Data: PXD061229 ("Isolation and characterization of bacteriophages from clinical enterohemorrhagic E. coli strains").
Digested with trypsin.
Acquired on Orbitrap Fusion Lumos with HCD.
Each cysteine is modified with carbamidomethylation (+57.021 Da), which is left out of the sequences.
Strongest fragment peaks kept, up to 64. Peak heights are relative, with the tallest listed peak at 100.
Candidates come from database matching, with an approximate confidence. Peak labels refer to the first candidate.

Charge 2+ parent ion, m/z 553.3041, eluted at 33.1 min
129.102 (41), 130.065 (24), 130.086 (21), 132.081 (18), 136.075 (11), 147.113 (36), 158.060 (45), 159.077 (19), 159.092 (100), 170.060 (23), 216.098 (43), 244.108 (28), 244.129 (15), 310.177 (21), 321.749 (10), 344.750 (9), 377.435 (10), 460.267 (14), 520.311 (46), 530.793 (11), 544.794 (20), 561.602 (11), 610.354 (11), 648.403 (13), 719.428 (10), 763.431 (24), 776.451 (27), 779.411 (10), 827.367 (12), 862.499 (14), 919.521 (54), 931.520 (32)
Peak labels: immonium W = 159.092, y8 = 919.521, y4 = 520.311, y1-H2O = 129.102, y1 = 147.113, b2 = 244.108, y6 = 763.431, y1-NH3 = 130.086, y2 = 310.177, parent-NH3++ = 544.794, internal DK = 244.129, y7 = 862.499, y8++ = 460.267, y5 = 648.403, immonium Y = 136.075, b7-NH3 = 779.411
Top hit: WGVDKPLYK (prob. 0.99)
Elemental formula: C54H80N12O13; Calculated mass: 1104.5968 Da; Matched intensity: 60%; Bond coverage: 7 of 8; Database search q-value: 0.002